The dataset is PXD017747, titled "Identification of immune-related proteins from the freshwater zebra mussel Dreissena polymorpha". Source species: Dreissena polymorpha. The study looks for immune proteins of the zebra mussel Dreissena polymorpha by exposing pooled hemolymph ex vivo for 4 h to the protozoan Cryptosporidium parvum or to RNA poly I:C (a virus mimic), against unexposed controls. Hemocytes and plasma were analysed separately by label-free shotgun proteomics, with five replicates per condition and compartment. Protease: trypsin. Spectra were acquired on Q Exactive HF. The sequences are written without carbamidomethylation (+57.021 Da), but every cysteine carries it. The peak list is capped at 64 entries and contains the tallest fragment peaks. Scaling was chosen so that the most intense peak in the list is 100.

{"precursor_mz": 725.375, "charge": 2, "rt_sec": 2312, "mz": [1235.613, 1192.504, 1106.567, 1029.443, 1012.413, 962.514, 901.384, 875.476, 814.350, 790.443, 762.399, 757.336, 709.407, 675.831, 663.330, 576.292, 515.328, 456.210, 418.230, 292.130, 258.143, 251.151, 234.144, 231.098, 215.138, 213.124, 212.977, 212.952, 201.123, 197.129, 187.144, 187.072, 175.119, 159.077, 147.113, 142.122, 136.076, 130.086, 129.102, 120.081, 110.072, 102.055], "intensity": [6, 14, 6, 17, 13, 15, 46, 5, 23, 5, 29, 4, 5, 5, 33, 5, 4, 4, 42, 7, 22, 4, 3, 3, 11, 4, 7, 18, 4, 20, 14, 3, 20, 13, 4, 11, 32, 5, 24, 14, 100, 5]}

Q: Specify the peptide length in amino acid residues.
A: It contains 15 residues.

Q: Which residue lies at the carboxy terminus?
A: K (lysine).

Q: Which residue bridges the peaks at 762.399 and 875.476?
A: The step is 113.077; leucine or isoleucine (L/I) has residue mass 113.084 and matches it.

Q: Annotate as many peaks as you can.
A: 147.113 (y1), 234.144 (y2), 418.230 (y4), 576.292 (y6), 663.330 (y7), 762.399 (y8), 875.476 (y9), 962.514 (y10), 1106.567 (y12), 1235.613 (y13), 215.138 (b2), 129.102 (y1-18), 130.086 (y1-17), 197.129 (b2-18), 187.144 (a2), 102.055 (E immonium)

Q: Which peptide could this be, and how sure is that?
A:
1) LTEGSSLVSSAPSSK - 0.99
Further peaks fit a co-eluting peptide: TGVYQSGFCSSTR (2+, m/z 725.32): 159.077 (b2), 175.119 (y1), 258.143 (b3), 814.350 (y7), 901.384 (y8), 1029.443 (y9), 1192.504 (y10)